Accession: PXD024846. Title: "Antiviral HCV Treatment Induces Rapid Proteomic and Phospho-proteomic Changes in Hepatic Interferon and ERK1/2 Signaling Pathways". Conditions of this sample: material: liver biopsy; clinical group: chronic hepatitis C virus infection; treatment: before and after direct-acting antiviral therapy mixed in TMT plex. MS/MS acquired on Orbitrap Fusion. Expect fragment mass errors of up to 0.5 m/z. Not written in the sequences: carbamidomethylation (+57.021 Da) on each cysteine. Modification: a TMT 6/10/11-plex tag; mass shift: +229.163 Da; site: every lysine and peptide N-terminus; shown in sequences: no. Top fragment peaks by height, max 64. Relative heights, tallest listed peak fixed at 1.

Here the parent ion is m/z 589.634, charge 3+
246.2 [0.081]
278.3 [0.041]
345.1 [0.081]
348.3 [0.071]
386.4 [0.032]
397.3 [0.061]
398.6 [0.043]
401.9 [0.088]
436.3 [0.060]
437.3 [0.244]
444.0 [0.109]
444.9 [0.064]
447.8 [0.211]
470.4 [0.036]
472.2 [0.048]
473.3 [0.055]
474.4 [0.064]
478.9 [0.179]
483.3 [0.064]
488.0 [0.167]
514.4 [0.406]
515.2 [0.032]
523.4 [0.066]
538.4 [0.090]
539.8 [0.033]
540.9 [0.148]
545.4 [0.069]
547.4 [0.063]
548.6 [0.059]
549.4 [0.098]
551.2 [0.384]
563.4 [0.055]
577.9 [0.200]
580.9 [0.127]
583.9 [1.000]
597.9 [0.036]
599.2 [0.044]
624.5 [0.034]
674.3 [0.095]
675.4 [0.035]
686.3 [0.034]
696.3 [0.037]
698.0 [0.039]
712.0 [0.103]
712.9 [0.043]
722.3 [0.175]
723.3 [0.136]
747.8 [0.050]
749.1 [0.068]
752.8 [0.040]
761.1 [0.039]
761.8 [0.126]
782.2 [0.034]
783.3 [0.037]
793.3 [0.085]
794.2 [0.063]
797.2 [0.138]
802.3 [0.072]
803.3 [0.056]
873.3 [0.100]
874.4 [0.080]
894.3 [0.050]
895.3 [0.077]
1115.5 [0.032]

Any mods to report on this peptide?
Yes, it is modified: phosphorylation on S9.

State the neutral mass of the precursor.
1765.880 Da. Working: subtract the proton mass 1.00728 from the m/z, then multiply by 3.

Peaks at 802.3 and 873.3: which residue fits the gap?
Spacing 71.0 -> alanine (A), residue mass 71.0.

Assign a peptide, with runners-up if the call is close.
ELSDQATAS(ph)PIVAR (very strong)

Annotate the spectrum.
  246.2 y2+
  345.1 y3+
  348.3 y7-H3PO4++
  397.3 y7++
  401.9 b5++
  437.3 b6++
  447.8 y8++
  472.2 b2+
  478.9 b7-H2O++
  483.3 y9++
  488.0 b7++
  514.4 b8-H2O++
  547.4 y10++
  583.9 precursor-H2O+++
  599.2 y12-H3PO4++
  624.5 y6-H3PO4+
  674.3 b4+
  675.4 b4+ 13C
  712.0 b11++
  722.3 y6+
  747.8 b13-H3PO4++
  761.8 b12++
  793.3 y7+
  797.2 b13++
  802.3 b5+
  873.3 b6+
  894.3 y8+

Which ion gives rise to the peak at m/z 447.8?
The peak at m/z 447.8 is the ion y8++, which here means the last 8 residues (TASPIVAR), charge 2+.